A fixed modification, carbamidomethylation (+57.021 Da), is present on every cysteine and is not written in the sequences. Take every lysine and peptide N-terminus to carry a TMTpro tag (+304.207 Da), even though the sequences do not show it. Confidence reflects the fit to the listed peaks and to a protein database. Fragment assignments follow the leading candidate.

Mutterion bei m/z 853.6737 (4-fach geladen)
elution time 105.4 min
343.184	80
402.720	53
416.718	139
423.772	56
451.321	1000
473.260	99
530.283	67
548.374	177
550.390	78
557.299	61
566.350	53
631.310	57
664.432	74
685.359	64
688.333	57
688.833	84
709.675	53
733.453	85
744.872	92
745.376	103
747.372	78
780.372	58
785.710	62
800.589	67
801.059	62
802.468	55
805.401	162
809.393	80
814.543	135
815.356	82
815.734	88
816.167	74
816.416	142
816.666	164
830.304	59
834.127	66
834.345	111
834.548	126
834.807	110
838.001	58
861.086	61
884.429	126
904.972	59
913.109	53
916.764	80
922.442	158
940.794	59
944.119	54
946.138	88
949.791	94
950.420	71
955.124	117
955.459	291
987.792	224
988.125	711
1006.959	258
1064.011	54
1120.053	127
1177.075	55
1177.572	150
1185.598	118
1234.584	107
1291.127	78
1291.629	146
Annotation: [(451.321, "y1 +K"), (550.390, "y2 +V"), (664.432, "y3 +N"), (1177.075, "y17²⁺"), (557.299, "b2 +HD"), (685.359, "b3 +Q"), (343.184, "b3²⁺"), (416.718, "b4²⁺ +F"), (473.260, "b5²⁺ +I"), (530.283, "b6²⁺ +N"), (631.310, "b8²⁺ +SD"), (688.333, "b9²⁺ +N"), (744.872, "b10²⁺ +L"), (809.393, "b11²⁺ +E"), (1006.959, "b14²⁺ +EEH"), (1120.053, "b16²⁺ +IL"), (1177.572, "b17²⁺ +D"), (1234.584, "b18²⁺ +N"), (1291.127, "b19²⁺ +L"), (861.086, "b19³⁺"), (916.764, "b20³⁺ +S(+79.97)"), (987.792, "b22³⁺ +NV"), (733.453, "y4-H3PO4"), (423.772, "y5-H3PO4²⁺"), (688.833, "b9²⁺ iso1"), (745.376, "b10²⁺ iso1"), (988.125, "b22³⁺ iso1"), (1291.629, "b19²⁺ iso1")]
Likeliest peptide: HDQFINSDNLEEEHILDNLS(+79.97)NVK
Reliability: almost certain, 99%
Modified residues: phosphorylation on S20; Formula: C132[13C]14H230N35[15N]4O52P; Calculated mass: 3410.6641 Da; Error: +0.5 ppm; Intensity explained: 55%; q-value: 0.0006; Stretches of unproven order: H1-D2, S7-D8, E12-H14

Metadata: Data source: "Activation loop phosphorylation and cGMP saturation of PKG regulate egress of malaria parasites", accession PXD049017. The sample under study is from Plasmodium falciparum 3D7. The sample: strain: 3D7; material: schizonts; treatment: compound 2 for 2 h then washout for 15 min; extract: phosphopeptides (SMOAC TiO2 and Fe-NTA), high pH reversed-phase fraction; tmt mix: PKG-GFP control, pkg T695A and pkg T695E lines (rapamycin treated), 3 biological x 2 technical replicates; fraction: 4. The sample was digested using trypsin. Peptides were fragmented with CID and the spectra were recorded on Orbitrap Eclipse.